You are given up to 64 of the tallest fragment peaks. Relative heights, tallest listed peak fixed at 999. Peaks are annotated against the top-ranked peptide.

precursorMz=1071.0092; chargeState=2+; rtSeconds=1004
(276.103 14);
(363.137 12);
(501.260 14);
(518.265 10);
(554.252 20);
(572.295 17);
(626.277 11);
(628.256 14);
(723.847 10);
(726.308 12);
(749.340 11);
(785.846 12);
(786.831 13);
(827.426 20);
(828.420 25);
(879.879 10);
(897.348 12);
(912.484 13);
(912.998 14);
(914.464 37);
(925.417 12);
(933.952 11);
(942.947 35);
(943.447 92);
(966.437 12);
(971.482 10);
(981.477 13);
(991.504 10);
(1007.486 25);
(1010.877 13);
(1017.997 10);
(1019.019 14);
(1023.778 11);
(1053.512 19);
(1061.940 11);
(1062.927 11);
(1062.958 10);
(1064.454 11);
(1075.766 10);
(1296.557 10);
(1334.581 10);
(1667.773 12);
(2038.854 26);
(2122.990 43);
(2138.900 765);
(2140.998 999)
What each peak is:
2140.998,precursor+
914.464,y10+
942.947,y20++
827.426,y9+
554.252,b6+
572.295,y6+
501.260,y5+
726.308,b8+
933.952,y20-H2O++
1296.557,b14-H2O+
Possible sequences:
* AGQPEAGDGTTEISPTGAAGPEK: 90%
Molecular formula: C88H141N25O37 | Mass error: +5.5 ppm | Bond coverage: 7 of 22 | From protein: Ribosome biogenesis protein NOP53 (Nop53, Q8BK35) | Location: 316-338 | Organism: Mus musculus | Observed mass: 2140.004 Da | Order not fixed by the main ion series: A1-Q3, P4-A6, G7-D8, G9-I13, P15-G17, A19-K23

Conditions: Species sampled: Mus musculus. Conditions of this sample: material: bone marrow myeloma cells; treatment: immunoprecipitation with anti-YBX1 antibody; extract: YBX1 immunoprecipitate, in-gel trypsin digest. The protein sample was treated with trypsin for digestion. Acquisition: CID on Q Exactive HF.